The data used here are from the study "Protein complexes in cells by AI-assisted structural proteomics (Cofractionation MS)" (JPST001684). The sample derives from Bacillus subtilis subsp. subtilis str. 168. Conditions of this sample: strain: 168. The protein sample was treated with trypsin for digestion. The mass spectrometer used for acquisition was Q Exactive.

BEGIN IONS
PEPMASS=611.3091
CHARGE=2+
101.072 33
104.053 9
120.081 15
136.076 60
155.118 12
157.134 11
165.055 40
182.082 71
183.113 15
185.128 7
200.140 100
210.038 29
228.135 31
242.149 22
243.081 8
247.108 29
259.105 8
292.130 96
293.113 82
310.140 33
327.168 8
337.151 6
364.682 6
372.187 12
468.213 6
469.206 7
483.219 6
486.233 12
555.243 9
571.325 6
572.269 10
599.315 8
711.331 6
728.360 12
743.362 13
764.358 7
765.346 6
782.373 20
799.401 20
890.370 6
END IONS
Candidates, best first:
  NISNGLEAIQY (prob. 0.99)
PTMs: none
Molecular formula: C53H84N14O19
Precursor mass error: -0.1 ppm
Matched intensity: 73%
Backbone bonds with an ion: 7 of 10
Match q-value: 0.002
Neutral mass: 1220.604 Da
Cleavage: one end was not made by the enzyme
Annotated peaks: 200.14 -> a2; 292.13 -> y2-H2O; 293.11 -> y2-NH3; 182.08 -> y1; 136.08 -> immonium Y; 101.07 -> immonium Q; 310.14 -> y2; 228.14 -> b2; 242.15 -> internal IQ; 799.40 -> b8; 782.37 -> b8-NH3; 372.19 -> internal ISNG; 486.23 -> b5; 728.36 -> b7; 157.13 -> internal AI-CO; 599.32 -> b6; 259.11 -> internal SNG; 469.21 -> b5-NH3; 185.13 -> internal AI; 711.33 -> b7-NH3; 571.33 -> a6